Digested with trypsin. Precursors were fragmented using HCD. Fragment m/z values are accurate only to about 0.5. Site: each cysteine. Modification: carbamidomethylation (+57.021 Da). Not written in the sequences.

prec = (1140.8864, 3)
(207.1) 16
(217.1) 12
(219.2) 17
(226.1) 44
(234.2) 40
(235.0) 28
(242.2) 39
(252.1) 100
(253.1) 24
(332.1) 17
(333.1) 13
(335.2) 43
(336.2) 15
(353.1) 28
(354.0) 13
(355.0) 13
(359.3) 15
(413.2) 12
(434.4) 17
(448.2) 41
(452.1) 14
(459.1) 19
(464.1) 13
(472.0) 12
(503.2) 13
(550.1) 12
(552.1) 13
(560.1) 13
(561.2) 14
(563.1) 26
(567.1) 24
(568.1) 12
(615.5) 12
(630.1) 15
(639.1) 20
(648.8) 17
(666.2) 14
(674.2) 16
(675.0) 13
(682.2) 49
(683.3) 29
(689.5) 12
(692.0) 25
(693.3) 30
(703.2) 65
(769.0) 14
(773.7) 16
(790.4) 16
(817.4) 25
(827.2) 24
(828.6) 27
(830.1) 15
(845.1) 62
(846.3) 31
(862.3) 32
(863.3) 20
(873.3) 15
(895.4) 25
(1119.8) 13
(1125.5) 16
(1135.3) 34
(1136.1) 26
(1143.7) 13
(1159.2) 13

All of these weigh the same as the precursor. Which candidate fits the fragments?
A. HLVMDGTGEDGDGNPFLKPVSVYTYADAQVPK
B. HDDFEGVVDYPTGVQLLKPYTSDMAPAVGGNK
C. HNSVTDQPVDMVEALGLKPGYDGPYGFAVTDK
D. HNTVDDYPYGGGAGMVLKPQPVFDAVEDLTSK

(D)
Totals of matched b and y ions: 1 for A, 2 for B, 2 for C and 19 for D.

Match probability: 0.99
Assigned peaks:
252.1: b2
703.2: b14^2
845.1: b7
682.2: b6
335.2: y3
448.2: y4
234.2: y2
862.3: y8
846.3: b7 iso1
683.3: b6 iso1
353.1: b3
563.1: y5
692.0: y6 or y19^3
567.1: b5
827.2: b7-H2O or y24^3
863.3: y8 iso1
674.2: b13^2 or y6-H2O
452.1: b4
550.1: b5-NH3